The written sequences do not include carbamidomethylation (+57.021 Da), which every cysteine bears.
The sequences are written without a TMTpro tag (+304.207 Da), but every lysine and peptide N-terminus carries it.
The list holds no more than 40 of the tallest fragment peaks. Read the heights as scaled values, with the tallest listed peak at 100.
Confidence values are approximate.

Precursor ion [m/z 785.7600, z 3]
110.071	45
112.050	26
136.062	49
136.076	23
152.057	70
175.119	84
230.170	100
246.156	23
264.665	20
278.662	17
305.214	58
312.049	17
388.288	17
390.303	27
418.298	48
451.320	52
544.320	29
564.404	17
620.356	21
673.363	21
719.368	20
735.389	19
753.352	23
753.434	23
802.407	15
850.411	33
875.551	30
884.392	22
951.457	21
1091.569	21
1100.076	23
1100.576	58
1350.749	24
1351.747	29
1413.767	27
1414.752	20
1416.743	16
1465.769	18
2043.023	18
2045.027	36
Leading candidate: LSDDN(deam)TIGKEEIQQR
ID confidence: high
Elemental formula: C87[13C]14H169N23[15N]4O36 | Calculated monoisotopic mass: 2354.2575 Da | Explained intensity: 32% | Species: Homo sapiens
Peak assignments: 175.119 is y1; 544.320 is y4; 673.363 is y5; 802.407 is y6; 753.434 is y10^2+; 418.298 is b1; 620.356 is b3; 735.389 is b4; 850.411 is b5; 951.457 is b6; 390.303 is a1; 305.214 is whole tag

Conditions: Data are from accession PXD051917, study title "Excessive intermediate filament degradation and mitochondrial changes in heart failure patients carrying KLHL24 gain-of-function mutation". The sample was sourced from Homo sapiens. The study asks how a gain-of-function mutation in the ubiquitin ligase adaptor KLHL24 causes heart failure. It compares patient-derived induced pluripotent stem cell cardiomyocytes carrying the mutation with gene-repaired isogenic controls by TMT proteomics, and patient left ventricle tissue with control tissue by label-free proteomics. The digestion used trypsin. The measurements used Orbitrap Exploris 480 as the mass spectrometer and HCD for fragmentation.